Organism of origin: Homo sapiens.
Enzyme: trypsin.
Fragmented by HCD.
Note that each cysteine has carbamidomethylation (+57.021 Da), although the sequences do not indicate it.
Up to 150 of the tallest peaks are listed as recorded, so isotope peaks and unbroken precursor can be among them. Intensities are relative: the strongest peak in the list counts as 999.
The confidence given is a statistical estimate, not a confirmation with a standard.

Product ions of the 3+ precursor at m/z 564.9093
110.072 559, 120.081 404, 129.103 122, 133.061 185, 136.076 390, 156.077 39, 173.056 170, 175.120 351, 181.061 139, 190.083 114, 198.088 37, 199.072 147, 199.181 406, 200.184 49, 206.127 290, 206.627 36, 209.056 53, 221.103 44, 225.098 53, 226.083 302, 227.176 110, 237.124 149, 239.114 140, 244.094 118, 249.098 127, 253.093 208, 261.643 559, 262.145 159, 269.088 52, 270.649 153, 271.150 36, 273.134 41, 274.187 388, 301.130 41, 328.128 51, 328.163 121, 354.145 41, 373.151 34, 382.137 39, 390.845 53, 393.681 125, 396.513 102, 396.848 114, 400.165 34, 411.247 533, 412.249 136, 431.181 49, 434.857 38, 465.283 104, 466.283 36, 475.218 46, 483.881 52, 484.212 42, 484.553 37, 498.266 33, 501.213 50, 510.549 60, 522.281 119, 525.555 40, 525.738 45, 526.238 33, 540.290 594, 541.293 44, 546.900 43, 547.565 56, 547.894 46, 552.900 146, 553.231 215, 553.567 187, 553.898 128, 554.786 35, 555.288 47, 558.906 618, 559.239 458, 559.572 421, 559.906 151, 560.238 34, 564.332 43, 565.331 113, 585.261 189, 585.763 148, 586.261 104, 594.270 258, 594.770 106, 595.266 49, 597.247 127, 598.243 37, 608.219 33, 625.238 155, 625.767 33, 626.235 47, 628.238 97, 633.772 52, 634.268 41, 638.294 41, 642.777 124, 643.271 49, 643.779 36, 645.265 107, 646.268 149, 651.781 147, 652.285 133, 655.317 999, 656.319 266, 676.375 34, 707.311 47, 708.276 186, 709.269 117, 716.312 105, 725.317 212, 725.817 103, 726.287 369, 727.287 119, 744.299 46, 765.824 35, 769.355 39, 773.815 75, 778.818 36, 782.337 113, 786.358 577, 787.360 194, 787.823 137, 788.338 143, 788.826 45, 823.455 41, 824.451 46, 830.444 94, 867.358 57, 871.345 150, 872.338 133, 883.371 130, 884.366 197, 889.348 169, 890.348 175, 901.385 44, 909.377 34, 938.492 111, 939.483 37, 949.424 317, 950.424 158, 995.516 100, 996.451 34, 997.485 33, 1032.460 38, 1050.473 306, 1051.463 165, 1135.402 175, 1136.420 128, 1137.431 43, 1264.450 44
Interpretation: ENFDHTYMDEHVR - 0.99
PTMs: none; Chemical formula: C72H101N21O25S; Precursor mass error: +3.7 ppm; Matched intensity: 66%; Backbone bonds with an ion: 12 of 12; Protein match: Probable tubulin polyglutamylase TTLL9 (TTLL9, Q3SXZ7); Taxon: Homo sapiens; Stretches of unproven order: none
Peak annotations:
110.072,Imm-H
120.081,Imm-F
136.076,Imm-Y
175.120,y1
206.127,y3²⁺
206.627,y3²⁺ M+1
221.103,internal HT-H2O
225.098,internal DH-CO
226.083,b2-H2O
239.114,internal HT
244.094,b2
253.093,internal DH
261.643,y4-H2O²⁺
262.145,y4-H2O²⁺ M+1
270.649,y4²⁺
271.150,y4²⁺ M+1
274.187,y2
328.163,y5²⁺
354.145,internal DHT
373.151,b3-H2O
382.137,internal DEH
393.681,y6²⁺
400.165,internal FDH
411.247,y3
412.249,y3 M+1
434.857,y10³⁺
475.218,y7²⁺
483.881,y11³⁺
484.212,y11³⁺ M+1
501.213,internal FDHT
522.281,y4-H2O
525.738,y8²⁺
526.238,y8²⁺ M+1
540.290,y4
541.293,y4 M+1
558.906,precursor-H2O³⁺
559.239,precursor-H2O³⁺ M+1
559.572,precursor-H2O³⁺ M+2
559.906,precursor-H2O³⁺ M+3
585.261,y9-H2O²⁺
585.763,y9-H2O²⁺ M+1
586.261,y9-H2O²⁺ M+2
594.270,y9²⁺
594.770,y9²⁺ M+1
595.266,y9²⁺ M+2
625.238,b5-H2O
626.235,b5-H2O M+1
638.294,y5-NH3
642.777,y10-H2O²⁺
643.271,y10-NH3²⁺
651.781,y10²⁺
652.285,y10²⁺ M+1
655.317,y5
656.319,y5 M+1
716.312,y11-H2O²⁺
725.317,y11²⁺
725.817,y11²⁺ M+1
726.287,b6-H2O
727.287,b6-H2O M+1
744.299,b6
782.337,y12²⁺
786.358,y6
787.360,y6 M+1
889.348,b7-H2O
890.348,b7-H2O M+1
949.424,y7
950.424,y7 M+1
1032.460,y8-H2O
1050.473,y8
1264.450,b10-H2O